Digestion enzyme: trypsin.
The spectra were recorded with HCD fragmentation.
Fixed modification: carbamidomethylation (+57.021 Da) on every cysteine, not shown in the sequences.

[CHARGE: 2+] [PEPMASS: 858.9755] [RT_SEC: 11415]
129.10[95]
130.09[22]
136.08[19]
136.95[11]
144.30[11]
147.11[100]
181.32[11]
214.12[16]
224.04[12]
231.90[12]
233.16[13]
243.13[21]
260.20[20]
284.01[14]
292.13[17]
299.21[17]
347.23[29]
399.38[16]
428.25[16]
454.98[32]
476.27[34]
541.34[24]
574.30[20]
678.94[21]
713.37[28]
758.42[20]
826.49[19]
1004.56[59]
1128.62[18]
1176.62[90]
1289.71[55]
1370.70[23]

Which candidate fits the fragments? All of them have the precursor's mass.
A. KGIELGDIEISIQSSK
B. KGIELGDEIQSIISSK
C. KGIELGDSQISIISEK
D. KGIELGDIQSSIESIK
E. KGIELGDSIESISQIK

D

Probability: 99%
Explained peaks: 147.11 (y1) | 260.20 (y2) | 347.23 (y3) | 476.27 (y4) | 1004.56 (y9) | 1176.62 (y11) | 1289.71 (y12) | 299.21 (b3) | 428.25 (b4) | 541.34 (b5) | 713.37 (b7) | 1370.70 (b13) | 129.10 (y1-H2O) | 130.09 (y1-NH3) | 243.13 (int. IE)